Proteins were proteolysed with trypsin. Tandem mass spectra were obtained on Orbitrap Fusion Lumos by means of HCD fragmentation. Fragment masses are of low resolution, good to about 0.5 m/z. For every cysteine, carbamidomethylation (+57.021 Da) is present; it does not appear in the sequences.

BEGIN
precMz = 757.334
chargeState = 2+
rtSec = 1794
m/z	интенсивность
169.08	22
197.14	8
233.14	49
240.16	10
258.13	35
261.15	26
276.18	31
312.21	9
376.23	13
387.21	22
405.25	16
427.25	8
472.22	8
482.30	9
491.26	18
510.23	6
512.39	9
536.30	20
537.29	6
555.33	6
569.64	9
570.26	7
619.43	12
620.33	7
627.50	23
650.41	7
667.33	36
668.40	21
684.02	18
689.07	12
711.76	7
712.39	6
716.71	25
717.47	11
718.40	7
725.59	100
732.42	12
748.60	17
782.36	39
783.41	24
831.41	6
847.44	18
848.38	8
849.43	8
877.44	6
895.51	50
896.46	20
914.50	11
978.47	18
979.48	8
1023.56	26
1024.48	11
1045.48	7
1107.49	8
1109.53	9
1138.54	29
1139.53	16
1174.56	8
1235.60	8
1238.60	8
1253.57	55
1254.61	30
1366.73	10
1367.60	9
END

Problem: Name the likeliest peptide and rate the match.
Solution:
#1 M[+15.9949]LDDKLDMMEEK (0.99)

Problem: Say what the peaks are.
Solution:
| m/z | ion |
|---|---|
| 233.14 | a2 |
| 261.15 | b2 |
| 276.18 | y2 |
| 376.23 | b3 |
| 387.21 | y3-H2O |
| 405.25 | y3 |
| 491.26 | b4 |
| 512.39 | y8^2 |
| 536.30 | y4 |
| 537.29 | y4 isotope |
| 555.33 | b9^2 |
| 570.26 | y9^2 |
| 619.43 | b5 |
| 627.50 | y10^2 |
| 650.41 | y5-NH3 |
| 667.33 | y5 |
| 668.40 | y5 isotope |
| 684.02 | y11^2 |
| 732.42 | b6 |
| 748.60 | precursor-H2O^2 |
| 782.36 | y6 |
| 783.41 | y6 isotope |
| 847.44 | b7 |
| 848.38 | b7 isotope |
| 877.44 | y7-H2O |
| 895.51 | y7 |
| 896.46 | y7 isotope |
| 978.47 | b8 |
| 979.48 | b8 isotope |
| 1023.56 | y8 |
| 1024.48 | y8 isotope |
| 1109.53 | b9 |
| 1138.54 | y9 |
| 1139.53 | y9 isotope |
| 1235.60 | y10-H2O |
| 1238.60 | b10 |
| 1253.57 | y10 |
| 1254.61 | y10 isotope |
| 1366.73 | y11 |
| 1367.60 | b11 |

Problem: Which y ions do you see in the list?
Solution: y2, y3, y4, y5, y6, y7, y8, y9, y10 and y11.